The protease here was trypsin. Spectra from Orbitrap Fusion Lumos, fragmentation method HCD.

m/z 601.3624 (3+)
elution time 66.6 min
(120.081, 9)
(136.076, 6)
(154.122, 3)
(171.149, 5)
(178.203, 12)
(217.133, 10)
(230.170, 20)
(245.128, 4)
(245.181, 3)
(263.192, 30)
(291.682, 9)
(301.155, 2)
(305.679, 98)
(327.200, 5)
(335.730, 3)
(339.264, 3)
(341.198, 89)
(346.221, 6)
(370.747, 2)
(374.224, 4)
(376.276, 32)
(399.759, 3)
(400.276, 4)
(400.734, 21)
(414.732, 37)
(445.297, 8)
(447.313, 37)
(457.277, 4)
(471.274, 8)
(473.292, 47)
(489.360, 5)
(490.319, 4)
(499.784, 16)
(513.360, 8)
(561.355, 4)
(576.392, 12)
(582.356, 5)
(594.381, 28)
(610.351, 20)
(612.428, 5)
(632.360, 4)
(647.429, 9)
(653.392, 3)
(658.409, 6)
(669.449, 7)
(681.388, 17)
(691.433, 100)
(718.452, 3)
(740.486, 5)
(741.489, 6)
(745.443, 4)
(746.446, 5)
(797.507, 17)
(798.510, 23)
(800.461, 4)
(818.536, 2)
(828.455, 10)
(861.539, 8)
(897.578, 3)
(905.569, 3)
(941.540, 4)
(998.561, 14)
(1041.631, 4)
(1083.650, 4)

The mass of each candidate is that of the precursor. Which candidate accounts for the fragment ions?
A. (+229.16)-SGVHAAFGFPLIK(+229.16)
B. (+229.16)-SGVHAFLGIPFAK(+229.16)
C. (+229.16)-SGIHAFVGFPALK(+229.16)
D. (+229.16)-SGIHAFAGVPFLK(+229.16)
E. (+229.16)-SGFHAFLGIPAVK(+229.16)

Answer: B
b and y ions with a match: 10 for A, 19 for B, 9 for C, 5 for D and 2 for E.

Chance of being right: 99%
Peak assignments: y1+ +K(+229.16) (376.276) | y2+ +A (447.313) | y3+ +F (594.381) | y4+ +P (691.433) | y4++ (346.221) | y6+ +GI (861.539) | y8++ +FL (561.355) | b2+ +(+229.16)-SG (374.224) | b3+ +V (473.292) | b4+ +H (610.351) | b4++ (305.679) | b5+ +A (681.388) | b5++ (341.198) | b6+ +F (828.455) | b6++ (414.732) | b7+ +L (941.540) | b7++ (471.274) | b8+ +G (998.561) | b8++ (499.784) | a3+ (445.297) | a4+ (582.356) | a5+ (653.392) | a6+ (800.461) | int(PF-CO) (217.133) | int(PF) (245.128) | imm(F) (120.081) | tag ion (230.170)